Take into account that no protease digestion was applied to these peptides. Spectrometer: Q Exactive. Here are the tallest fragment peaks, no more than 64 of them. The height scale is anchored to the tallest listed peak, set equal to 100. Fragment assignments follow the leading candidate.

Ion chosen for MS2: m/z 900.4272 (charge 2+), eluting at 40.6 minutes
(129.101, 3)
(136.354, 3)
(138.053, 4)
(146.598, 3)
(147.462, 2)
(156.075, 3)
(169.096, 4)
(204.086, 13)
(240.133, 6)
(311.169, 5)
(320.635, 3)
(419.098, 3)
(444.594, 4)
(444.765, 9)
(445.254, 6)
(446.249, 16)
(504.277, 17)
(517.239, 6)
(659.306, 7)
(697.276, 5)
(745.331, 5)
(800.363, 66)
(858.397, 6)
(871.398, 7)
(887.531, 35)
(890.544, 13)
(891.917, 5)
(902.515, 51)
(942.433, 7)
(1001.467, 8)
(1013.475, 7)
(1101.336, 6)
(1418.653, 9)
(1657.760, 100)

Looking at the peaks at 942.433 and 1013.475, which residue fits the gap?
The distance between the peaks is 71.042, which fits the residue mass of alanine (A), 71.037.

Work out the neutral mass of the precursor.
1798.840 Da, obtained as 2 × (m/z − 1.00728).

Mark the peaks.
| m/z | ion |
|---|---|
| 156.075 | y1 |
| 169.096 | internal AP |
| 240.133 | b3 |
| 311.169 | b4 |
| 517.239 | internal PAAGGY |
| 659.306 | b8 |
| 745.331 | y17++ |
| 800.363 | y9 |
| 858.397 | b10 |
| 871.398 | y10 |
| 891.917 | precursor-NH3++ |
| 942.433 | y11 |
| 1013.475 | y12 |
| 1418.653 | y16 |
| 1657.760 | y19 |

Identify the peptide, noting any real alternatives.
AAPAAGGYQAAAPAGGAYAGH, 99%

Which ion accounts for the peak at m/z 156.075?
The ion observed at m/z 156.075 is y1. It represents the last residue (H), charge 1+.

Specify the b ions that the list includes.
b3, b4, b8 and b10.

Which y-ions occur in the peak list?
y1, y9, y10, y11, y12, y16, y17 and y19.

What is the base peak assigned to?
m/z 1657.760 represents y19, namely the last 19 residues (PAAGGYQAAAPAGGAYAGH), charge 1+.